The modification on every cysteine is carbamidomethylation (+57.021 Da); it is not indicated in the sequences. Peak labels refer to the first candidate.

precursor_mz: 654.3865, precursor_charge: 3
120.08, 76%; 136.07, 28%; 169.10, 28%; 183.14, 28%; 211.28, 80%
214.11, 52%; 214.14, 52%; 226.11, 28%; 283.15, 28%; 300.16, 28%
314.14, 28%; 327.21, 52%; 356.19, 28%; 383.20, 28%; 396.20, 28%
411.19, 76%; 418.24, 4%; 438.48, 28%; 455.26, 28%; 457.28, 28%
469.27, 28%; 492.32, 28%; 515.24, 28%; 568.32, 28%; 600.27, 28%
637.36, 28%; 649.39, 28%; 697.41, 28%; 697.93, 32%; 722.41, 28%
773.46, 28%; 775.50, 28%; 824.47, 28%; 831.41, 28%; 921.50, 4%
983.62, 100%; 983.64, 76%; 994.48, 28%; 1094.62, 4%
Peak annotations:
- b2, 214.11
- internal EVA, 300.16
- internal GQQ, 314.14
- b3, 327.21
- internal NIQ, 356.19
- internal PGQQ, 411.19
- b4, 455.26
- internal NIQL, 469.27
- y9++, 492.32
- y13++, 697.41
- b7, 722.41
- y7, 773.46
- y9, 983.62
- y10-NH3, 1094.62
Possible identities: {"VNIQLPGQQPLLITEVAK": "fairly confident"}
PTMs: none | Elemental formula: C89H153N23O26 | Calculated mass: 1960.1357 Da | Mass error: +1.0 ppm | Intensity explained: 39% | Backbone bonds with an ion: 7 of 17 | Observed mass: 1960.138 Da | Order taken from the database: V1-N2, P6-G7, P10-L11, L12-K18

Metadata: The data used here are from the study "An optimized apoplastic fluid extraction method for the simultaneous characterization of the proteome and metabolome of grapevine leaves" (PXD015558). The sample was taken from Vitis vinifera. Sample details: material: leaf apoplastic fluid; extract: apoplastic proteins, methanol/ammonium acetate precipitated, in-gel trypsin digest. Protein digestion was performed with trypsin. Source instrument: TripleTOF 6600.